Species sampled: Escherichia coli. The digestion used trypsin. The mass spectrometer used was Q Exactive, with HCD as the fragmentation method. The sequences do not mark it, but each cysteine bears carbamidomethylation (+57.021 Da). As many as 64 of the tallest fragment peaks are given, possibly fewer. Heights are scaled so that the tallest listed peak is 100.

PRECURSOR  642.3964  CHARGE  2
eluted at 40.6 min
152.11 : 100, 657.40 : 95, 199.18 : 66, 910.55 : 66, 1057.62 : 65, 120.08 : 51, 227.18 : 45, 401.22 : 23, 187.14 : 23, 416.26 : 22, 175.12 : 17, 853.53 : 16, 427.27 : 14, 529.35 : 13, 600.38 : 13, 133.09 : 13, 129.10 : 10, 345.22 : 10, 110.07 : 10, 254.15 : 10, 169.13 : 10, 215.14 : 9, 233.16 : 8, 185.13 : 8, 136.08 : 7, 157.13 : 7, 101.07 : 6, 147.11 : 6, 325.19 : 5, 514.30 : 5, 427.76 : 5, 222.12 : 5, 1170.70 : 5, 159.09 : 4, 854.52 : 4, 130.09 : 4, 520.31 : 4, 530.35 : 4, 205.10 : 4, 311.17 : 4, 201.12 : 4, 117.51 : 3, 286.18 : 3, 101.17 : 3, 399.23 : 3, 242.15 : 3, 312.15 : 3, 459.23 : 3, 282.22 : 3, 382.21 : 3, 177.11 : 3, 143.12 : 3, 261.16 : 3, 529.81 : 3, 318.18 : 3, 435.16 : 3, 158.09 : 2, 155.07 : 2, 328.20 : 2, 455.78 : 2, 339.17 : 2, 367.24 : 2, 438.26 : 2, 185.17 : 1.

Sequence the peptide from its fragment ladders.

With m/z 642.3964 and charge 2+, the precursor has a neutral mass of 1282.778 Da.

We read the y series from the C-terminus, starting from water plus a proton (19.018):
y1 175.12: +156.10 = R
y3 345.22: +170.10 = a gap consistent with A + V, or G + L/I
y4 416.26: +71.04 = A
y6 600.38: +184.12 = a gap consistent with A + L/I
y7 657.40: +57.02 = G
y(n) 853.53: +196.13 = a gap consistent with P + V
y(n) 910.55: +57.02 = G
y(n) 1057.62: +147.07 = F
y(n) 1170.70: +113.08 = L/I
Last y ion to MH+: 113.09 = L/I

Combined: LLFG(196.13 Da)G(184.12 Da)A(170.10 Da)R. These steps give only the mass of each gap. Any L could be I.

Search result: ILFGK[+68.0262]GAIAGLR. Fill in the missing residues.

K[+68.0262] weighs 196.121, for the gap of 196.13.
AI weighs 184.121, for the gap of 184.12.
GL weighs 170.106, for the gap of 170.10.
Whole peptide: calculated 1282.776 Da, measured 1282.778.

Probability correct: 99%
Peak assignments:
imm. F 120.08
internal AI-CO 157.13
y1-NH3 158.09
y1 175.12
internal AI 185.13
a2 199.18
internal FG 205.10
b2 227.18
internal LF-CO 233.16
internal GAI 242.15
internal GK[+68.0262] 254.15
internal LF 261.16
internal GK[+68.0262]G 311.17
internal LFG 318.18
internal K[+68.0262]GA 325.19
y3-NH3 328.20
y3 345.22
internal GK[+68.0262]GA 382.21
y4-NH3 399.23
internal FGK[+68.0262] 401.22
y4 416.26
y8^2+ 427.27
y9^2+ 455.78
internal LFGK[+68.0262] 514.30
y6 600.38
y7 657.40
y8 853.53
y9 910.55
y10 1057.62
y11 1170.70